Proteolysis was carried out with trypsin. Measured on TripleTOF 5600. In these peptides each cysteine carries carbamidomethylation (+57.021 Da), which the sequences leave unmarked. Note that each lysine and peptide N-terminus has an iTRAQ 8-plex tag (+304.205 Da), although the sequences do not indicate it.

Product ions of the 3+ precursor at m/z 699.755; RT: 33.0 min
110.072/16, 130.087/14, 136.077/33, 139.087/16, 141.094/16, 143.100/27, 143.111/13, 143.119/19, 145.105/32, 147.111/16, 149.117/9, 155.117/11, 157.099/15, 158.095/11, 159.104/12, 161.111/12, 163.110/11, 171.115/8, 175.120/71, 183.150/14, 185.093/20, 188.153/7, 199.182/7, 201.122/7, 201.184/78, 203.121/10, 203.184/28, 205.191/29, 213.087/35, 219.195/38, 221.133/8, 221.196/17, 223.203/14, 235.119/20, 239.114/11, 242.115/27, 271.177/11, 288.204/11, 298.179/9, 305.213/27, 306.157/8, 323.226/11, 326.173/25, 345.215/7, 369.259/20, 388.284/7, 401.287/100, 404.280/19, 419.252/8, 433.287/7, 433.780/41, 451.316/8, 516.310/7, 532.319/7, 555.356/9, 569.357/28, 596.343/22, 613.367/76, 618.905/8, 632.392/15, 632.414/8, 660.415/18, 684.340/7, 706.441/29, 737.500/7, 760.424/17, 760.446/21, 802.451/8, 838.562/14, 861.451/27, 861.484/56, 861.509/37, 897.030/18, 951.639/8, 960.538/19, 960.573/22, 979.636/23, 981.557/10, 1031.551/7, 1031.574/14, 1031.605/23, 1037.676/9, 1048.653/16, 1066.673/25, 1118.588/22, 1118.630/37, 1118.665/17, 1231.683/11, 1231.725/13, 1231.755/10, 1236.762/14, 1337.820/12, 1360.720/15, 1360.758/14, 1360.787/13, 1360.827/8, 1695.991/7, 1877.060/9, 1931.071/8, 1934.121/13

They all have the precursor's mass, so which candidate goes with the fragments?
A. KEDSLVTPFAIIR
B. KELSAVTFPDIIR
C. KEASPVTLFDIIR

Option B: KELSAVTFPDIIR.

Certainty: 0.99
Peak identities: y1 (175.120), y2 (288.204), y3 (401.287), y4 (516.310), y5 (613.367), y6 (760.424), y7 (861.484), y8 (960.538), y9 (1031.574), y10 (1118.630), y11 (1231.725), y12 (1360.758), b1 (737.500), b1^2 (369.259), b2^2 (433.780), b3 (979.636), b4 (1066.673), b5^2 (569.357), b6 (1236.762), b7 (1337.820), y1-NH3 (158.095), y2-NH3 (271.177), y5-NH3 (596.343), y5-H2O^2 (298.179), b4-H2O (1048.653), b7-H2O^2 (660.415), b11-NH3^2 (897.030), a2 (838.562), a3 (951.639), whole tag (305.213)